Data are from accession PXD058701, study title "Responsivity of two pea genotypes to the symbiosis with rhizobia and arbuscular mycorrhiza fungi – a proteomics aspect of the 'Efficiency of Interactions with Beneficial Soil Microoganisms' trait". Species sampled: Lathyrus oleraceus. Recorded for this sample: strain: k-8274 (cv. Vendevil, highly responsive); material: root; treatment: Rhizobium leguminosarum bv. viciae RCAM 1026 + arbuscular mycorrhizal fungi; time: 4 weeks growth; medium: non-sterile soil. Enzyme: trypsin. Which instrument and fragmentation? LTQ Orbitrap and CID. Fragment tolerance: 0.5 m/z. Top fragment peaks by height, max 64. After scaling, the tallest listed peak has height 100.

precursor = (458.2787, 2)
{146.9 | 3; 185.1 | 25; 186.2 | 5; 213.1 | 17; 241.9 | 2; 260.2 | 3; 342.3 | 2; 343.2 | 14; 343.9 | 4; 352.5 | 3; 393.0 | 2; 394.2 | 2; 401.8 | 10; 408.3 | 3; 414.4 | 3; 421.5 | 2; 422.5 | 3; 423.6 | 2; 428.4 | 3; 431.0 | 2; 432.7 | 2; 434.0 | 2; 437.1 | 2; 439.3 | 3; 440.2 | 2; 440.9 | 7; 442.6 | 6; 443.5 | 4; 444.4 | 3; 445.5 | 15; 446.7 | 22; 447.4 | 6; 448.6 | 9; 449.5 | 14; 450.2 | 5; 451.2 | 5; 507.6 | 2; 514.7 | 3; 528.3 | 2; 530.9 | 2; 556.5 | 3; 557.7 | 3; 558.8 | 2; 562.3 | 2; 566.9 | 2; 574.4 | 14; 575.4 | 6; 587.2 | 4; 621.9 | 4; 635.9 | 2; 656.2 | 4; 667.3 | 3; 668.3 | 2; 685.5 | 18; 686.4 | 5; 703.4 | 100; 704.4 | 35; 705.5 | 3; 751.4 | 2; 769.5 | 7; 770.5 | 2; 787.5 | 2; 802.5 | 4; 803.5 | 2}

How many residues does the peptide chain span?
It has 8 residues.

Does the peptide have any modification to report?
Negative.

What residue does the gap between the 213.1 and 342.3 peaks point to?
That is a gap of 129.2, so it matches glutamate (E) (residue mass 129.0).

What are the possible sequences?
LVEEGKIK
Estimated probability: 0.99

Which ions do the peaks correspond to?
- 185.1: a2
- 213.1: b2
- 260.2: y2
- 342.3: b3
- 343.2: y6-H2O++
- 401.8: y7++
- 428.4: y4-NH3
- 445.5: y4
- 449.5: precursor-H2O++
- 574.4: y5
- 575.4: y5 iso1
- 685.5: y6-H2O
- 703.4: y6
- 704.4: y6 iso1
- 751.4: b7-H2O
- 769.5: b7
- 770.5: b7 iso1
- 802.5: y7
- 803.5: y7 iso1

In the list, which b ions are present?
b2, b3 and b7.